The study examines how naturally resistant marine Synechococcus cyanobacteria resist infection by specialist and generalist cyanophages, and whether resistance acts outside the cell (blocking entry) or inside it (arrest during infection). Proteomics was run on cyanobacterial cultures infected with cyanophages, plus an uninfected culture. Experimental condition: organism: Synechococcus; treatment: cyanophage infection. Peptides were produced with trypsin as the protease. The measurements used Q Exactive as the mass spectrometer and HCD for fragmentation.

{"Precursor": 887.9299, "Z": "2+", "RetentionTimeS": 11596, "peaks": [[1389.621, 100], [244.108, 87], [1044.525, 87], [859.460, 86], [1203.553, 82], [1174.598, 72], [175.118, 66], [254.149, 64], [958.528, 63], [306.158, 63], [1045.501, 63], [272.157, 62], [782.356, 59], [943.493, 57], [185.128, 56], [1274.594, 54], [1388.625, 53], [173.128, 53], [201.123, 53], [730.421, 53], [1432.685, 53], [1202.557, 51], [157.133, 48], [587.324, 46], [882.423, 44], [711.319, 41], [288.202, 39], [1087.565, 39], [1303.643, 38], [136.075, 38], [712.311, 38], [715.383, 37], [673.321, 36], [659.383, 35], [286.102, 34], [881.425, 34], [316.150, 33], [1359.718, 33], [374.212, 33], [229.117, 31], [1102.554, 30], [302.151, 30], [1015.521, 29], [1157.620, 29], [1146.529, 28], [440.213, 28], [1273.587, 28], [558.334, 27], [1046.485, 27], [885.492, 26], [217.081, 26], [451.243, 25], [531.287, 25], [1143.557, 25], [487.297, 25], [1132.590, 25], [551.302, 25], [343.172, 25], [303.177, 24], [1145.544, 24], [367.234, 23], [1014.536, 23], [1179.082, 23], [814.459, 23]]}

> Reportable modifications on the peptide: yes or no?
No modifications to list.

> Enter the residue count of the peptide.
Number of residues: 16.

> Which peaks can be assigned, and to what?
y1 +R = 175.118, y2 +Q = 303.177, y3 +A = 374.212, y4 +L = 487.297, y5 +A = 558.334, y6 +T = 659.383, y7 +A = 730.421, y8 +E = 859.460, y9 +V = 958.528, y10 +E = 1087.565, y11 +S = 1174.598, y12 +E = 1303.643, y13 +E = 1432.685, b2 +GW = 244.108, b3 +V = 343.172, internal SEV = 316.150

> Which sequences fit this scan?
GWVEESEVEATALAQR
Posterior probability: 99%